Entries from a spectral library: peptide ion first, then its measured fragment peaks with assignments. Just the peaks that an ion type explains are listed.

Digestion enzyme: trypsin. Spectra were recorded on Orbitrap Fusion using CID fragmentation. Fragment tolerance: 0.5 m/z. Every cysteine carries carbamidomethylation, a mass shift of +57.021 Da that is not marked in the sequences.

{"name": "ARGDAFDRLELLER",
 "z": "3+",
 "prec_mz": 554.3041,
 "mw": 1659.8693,
 "peaks": [[175.1, 15, "y1"], [400.2, 50, "b4"], [401.1, 10, "b4 M+1"], [417.3, 11, "y3"], [445.3, 31, "b8²⁺"], [465.0, 100, "y7²⁺"], [530.3, 43, "y4"], [531.4, 16, "y4 M+1"], [566.4, 29, "b10²⁺"], [631.5, 99, "y10²⁺"], [659.4, 21, "y5"], [670.5, 8, "b12-H2O²⁺"], [679.5, 24, "b12²⁺"], [717.6, 53, "y12²⁺"], [733.4, 48, "b7"], [734.3, 19, "b7 M+1"], [743.9, 67, "b13²⁺"], [754.4, 8, "y6-H2O"], [772.5, 27, "y6"], [773.5, 9, "y6 M+1"]]}
Estimated probability: 99%

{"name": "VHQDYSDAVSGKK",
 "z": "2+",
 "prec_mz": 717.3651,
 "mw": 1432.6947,
 "peaks": [[237.1, 80, "b2"], [365.2, 28, "b3"], [419.4, 13, "y4"], [643.4, 38, "b5"], [644.3, 19, "b5 M+1"], [667.8, 33, "y12²⁺"], [791.5, 25, "y8"], [845.3, 23, "b7"], [1015.3, 12, "b9"], [1069.4, 58, "y10"], [1070.6, 37, "y10 M+1"], [1180.6, 39, "y11-NH3"], [1197.5, 100, "y11"], [1198.6, 72, "y11 M+1"]]}
Estimated probability: 99%